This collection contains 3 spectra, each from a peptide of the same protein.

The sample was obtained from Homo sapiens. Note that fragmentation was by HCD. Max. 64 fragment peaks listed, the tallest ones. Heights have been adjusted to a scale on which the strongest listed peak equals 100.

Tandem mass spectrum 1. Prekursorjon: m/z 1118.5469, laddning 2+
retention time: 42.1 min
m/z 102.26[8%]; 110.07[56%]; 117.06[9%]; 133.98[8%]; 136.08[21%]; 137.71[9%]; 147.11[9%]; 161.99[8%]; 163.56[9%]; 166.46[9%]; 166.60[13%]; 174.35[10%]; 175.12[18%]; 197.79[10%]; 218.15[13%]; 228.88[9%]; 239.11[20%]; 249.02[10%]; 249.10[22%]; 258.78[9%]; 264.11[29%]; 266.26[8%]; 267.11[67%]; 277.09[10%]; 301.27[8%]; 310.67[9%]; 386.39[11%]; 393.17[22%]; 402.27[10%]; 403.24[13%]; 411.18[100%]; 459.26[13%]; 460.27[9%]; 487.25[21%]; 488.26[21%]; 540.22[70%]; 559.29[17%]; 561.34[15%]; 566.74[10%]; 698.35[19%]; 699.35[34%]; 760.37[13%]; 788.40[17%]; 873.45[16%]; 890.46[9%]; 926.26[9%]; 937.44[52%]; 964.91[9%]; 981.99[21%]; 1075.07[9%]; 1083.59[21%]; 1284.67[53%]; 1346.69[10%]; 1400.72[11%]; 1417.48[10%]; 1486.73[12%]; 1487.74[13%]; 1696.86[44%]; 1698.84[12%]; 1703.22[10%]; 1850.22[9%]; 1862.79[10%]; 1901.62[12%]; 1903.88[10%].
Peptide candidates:
1. SWHEPLSDGGSPILGYHVER - 0.99
Peaks accounted for:
  411.18 b3
  540.22 b4
  267.11 int HE
  110.07 imm H
  1284.67 y12
  1696.86 y16
  249.10 int HE-H2O
  393.17 b3-H2O
  1083.59 y9
  981.99 y18^2
  136.08 imm Y
  239.11 int HE-CO
  175.12 y1
  873.45 y7
  403.24 y3
  1487.74 y14 iso1
  760.37 y6
  1486.73 y14

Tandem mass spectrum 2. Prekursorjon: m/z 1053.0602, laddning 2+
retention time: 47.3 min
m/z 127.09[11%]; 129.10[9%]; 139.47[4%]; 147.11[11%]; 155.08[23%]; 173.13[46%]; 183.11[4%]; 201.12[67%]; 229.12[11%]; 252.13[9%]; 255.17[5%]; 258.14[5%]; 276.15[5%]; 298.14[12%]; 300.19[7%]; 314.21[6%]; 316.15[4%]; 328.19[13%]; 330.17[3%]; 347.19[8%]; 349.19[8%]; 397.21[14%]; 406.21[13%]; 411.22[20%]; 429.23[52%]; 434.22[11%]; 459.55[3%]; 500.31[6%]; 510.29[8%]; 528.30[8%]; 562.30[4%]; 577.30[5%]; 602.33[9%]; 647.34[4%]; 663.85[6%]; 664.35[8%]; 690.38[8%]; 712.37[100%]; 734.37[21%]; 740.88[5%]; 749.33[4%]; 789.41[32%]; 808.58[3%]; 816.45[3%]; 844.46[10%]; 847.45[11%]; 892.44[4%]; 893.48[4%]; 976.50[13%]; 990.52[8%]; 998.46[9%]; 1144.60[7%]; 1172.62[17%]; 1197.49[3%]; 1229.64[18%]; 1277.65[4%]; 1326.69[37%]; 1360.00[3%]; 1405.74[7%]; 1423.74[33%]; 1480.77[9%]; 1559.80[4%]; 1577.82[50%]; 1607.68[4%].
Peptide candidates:
1. TVLDVPGPPGPVEISNVSAEK - 0.99
Peaks accounted for:
  712.37 y14^2
  201.12 b2
  429.23 b4
  1577.82 y16
  173.13 a2
  1326.69 y13
  1423.74 y14
  789.41 y16^2
  155.08 int PG
  734.37 y7
  411.22 b4-H2O
  1229.64 y12
  1172.62 y11
  328.19 int VLD
  406.21 int PGPPG
  976.50 y9
  434.22 y4
  127.09 int PG-CO
  229.12 int LD
  847.45 y8
  147.11 y1
  252.13 int PGP
  1480.77 y15
  129.10 y1-H2O
  349.19 int PGPP
  347.19 y3
  510.29 b5-H2O
  528.30 b5
  664.35 y13^2 iso1
  1405.74 y14-H2O
  500.31 a5
  663.85 y13^2
  314.21 b3
  276.15 y2
  740.88 y15^2
  577.30 int PPGPVE
  258.14 y2-H2O
  183.11 b2-H2O
  1559.80 y16-H2O
  647.34 y6

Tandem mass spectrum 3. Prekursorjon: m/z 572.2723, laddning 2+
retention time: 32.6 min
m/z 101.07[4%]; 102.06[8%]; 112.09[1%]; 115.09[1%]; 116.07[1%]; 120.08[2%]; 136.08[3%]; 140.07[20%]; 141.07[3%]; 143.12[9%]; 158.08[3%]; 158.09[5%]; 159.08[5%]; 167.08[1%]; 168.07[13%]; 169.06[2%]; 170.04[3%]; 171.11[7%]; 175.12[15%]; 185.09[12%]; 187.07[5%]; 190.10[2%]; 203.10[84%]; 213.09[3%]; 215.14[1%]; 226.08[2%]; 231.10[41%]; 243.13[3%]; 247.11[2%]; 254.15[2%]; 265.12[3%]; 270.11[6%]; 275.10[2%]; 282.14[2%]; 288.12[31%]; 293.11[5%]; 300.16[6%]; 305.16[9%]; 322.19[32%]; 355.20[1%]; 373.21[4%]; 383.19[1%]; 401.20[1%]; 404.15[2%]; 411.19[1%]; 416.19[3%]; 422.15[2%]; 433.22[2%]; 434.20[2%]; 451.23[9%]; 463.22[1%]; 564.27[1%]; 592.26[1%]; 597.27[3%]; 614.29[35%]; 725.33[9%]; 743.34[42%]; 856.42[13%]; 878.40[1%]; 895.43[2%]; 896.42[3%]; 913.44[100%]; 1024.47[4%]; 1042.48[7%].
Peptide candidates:
1. TEGLEYEFR - 0.99
Peaks accounted for:
  913.44 y7
  203.10 a2
  743.34 y5
  231.10 b2
  614.29 y4
  322.19 y2
  288.12 b3
  175.12 y1
  856.42 y6
  305.16 y2-NH3
  143.12 int GL-CO
  451.23 y3
  725.33 y5-H2O
  102.06 imm E
  171.11 int GL
  1042.48 y8
  300.16 int EGL
  270.11 b3-H2O
  187.07 int EG
  293.11 int EY
  159.08 int EG-CO
  158.09 y1-NH3
  1024.47 y8-H2O
  373.21 a4
  597.27 y4-NH3
  213.09 b2-H2O
  243.13 int LE
  265.12 int EY-CO
  896.42 y7-NH3
  136.08 imm Y
  282.14 int EGL-H2O
  120.08 imm F
  275.10 int EY-H2O
  422.15 int EYE
  169.06 int EG-H2O
  434.20 y3-NH3
  404.15 int EYE-H2O
  433.22 y3-H2O
  895.43 y7-H2O
  463.22 int GLEY
  112.09 imm R-NH3
  401.20 b4
  215.14 int LE-CO
  383.19 b4-H2O

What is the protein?
Titin (TTN, Q8WZ42).